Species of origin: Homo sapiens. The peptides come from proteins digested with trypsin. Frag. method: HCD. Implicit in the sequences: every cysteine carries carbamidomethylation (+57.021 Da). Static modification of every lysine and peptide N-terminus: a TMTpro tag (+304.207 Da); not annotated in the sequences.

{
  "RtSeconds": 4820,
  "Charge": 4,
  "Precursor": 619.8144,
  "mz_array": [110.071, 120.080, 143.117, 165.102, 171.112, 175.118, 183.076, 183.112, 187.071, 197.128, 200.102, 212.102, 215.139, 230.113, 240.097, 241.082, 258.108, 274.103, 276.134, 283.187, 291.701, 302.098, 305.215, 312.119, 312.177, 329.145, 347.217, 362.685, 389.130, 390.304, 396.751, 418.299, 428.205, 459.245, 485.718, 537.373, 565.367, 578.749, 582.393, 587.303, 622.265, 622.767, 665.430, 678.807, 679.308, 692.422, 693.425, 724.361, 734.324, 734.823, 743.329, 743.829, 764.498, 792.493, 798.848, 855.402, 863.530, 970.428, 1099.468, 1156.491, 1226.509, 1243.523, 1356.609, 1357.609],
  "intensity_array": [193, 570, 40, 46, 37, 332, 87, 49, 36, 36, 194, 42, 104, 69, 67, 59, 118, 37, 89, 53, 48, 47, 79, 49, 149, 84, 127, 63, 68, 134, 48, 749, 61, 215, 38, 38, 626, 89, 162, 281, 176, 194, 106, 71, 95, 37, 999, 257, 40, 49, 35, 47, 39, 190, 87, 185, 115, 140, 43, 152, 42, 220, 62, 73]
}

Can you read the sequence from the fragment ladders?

Precursor record: m/z 619.8144 | charge 4+ | neutral mass 2475.228 Da.

y series, C-terminal residue first, counted from water plus a proton (19.018):
y1 175.118: +156.100 = R
y2 312.177: +137.059 = H
y3 459.245: +147.068 = F
y4 587.303: +128.058 = Q
y5 724.361: +137.058 = H
y6 855.402: +131.041 = M
y7 970.428: +115.026 = D
y8 1099.468: +129.040 = E
y9 1156.491: +57.023 = G
y10 1243.523: +87.032 = S
y11 1356.609: +113.086 = L/I
Mass difference, last y ion to MH+: 1119.63 = a gap, not read here

From the N-terminus, the b series, with one proton (1.007) as its origin:
b1 418.299: +417.292 = L/I with the terminal +304.21
b2 565.367: +147.068 = F
b3 693.425: +128.058 = Q
b4 792.493: +99.068 = V
b5 863.530: +71.037 = A

Joining the ladders at b 863.530 and y 1356.609: 257.10 = a gap, perhaps A + W, or E + Q

Sequence with mass gaps: LFQVA[257.10 Da]LSGEDMHQFHR. Read L as L or I.

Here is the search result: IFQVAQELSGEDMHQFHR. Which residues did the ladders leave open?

257.10 Da is QE, whose residues add up to 257.101.
Calculated mass 2475.229 Da; observed 2475.228 Da.

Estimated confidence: very strong
What each peak is: 110.071 immonium H, 120.080 immonium F, 143.117 internal VA-CO, 171.112 internal VA, 175.118 y1, 187.071 internal GE, 200.102 internal AQ, 230.113 internal QE-CO, 240.097 internal QE-H2O, 258.108 internal QE, 274.103 internal SGE, 276.134 internal FQ, 302.098 internal GED, 305.215 cleaved tag, 312.177 y2, 329.145 internal AQE, 362.685 y5++, 389.130 internal SGED, 390.304 a1, 418.299 b1, 428.205 y6++, 459.245 y3, 485.718 y7++, 537.373 a2, 565.367 b2, 578.749 y9++, 587.303 y4, 622.265 y10++, 622.767 y10++ isotope, 665.430 a3, 678.807 y11++, 679.308 y11++ isotope, 693.425 b3, 724.361 y5, 734.324 y12-H2O++, 734.823 y12-H2O++ isotope, 743.329 y12++, 743.829 y12++ isotope, 764.498 a4, 792.493 b4, 798.848 y13-NH3++, 855.402 y6, 863.530 b5, 970.428 y7, 1099.468 y8, 1156.491 y9, 1243.523 y10, 1356.609 y11, 1357.609 y11 isotope